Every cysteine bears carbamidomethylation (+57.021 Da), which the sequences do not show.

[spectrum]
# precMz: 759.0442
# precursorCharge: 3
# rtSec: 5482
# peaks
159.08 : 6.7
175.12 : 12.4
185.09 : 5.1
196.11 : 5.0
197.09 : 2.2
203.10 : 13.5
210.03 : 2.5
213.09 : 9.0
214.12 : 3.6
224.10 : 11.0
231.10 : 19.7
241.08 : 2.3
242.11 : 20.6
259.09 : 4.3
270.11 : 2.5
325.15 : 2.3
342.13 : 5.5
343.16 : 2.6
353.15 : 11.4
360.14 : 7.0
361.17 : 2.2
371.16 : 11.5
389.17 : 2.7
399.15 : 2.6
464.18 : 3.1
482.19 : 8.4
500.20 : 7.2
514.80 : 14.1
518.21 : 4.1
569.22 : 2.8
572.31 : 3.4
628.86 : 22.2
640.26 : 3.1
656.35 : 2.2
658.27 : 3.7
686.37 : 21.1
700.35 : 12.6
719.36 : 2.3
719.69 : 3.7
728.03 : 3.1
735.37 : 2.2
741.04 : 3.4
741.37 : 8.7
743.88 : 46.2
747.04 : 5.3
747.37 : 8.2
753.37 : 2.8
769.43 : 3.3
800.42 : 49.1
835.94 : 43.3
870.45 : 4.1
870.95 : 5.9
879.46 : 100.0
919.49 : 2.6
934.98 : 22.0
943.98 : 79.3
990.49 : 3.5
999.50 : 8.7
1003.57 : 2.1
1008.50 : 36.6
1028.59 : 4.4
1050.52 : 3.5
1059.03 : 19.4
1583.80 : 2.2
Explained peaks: 879.46 y15^2+, 943.98 y16^2+, 800.42 y13^2+, 743.88 y12^2+, 835.94 y14^2+, 1008.50 y17^2+, 628.86 y10^2+, 934.98 y16-H2O^2+, 686.37 y11^2+, 242.11 b3-H2O, 231.10 int TE, 1059.03 y18^2+, 514.80 y8^2+, 203.10 int TT, 175.12 y1, 371.16 b4-H2O, 213.09 int TE-H2O, 999.50 y17-H2O^2+, 500.20 b5-H2O, 360.14 int TEE, 159.08 b2, 870.95 y15-NH3^2+, 342.13 int TEE-H2O, 185.09 int TT-H2O, 1028.59 y8, 259.09 int EE, 518.21 b5, 870.45 y15-H2O^2+, 658.27 b7-H2O, 1050.52 y18-NH3^2+, 572.31 y9^2+, 769.43 y6-NH3, 753.37 precursor-NH3^3+, 389.17 b4, 241.08 int EE-H2O, 735.37 y12-NH3^2+, 361.17 a4, 656.35 y5-NH3
First choice: GTTEESAIDDLDEILNIRDR
Confidence: confident, 99%
Mods: none; Theoretical neutral mass: 2274.0975 Da; Matched intensity: 84%; Bond coverage: 12 of 19; Termini: one end was not made by the enzyme; Residues whose order the peaks leave open: G1-T2, E13-D19

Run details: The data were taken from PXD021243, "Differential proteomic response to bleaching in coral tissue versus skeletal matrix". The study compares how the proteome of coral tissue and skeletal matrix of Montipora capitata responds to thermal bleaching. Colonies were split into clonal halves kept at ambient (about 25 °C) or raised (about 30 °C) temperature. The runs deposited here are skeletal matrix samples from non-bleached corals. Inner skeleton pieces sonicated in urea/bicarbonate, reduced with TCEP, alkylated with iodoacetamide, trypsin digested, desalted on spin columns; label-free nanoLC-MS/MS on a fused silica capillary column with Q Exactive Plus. Experimental condition: organism: Montipora capitata; material: skeletal matrix; treatment: non-bleached. Peptides were produced with trypsin as the protease. Frag. method: HCD.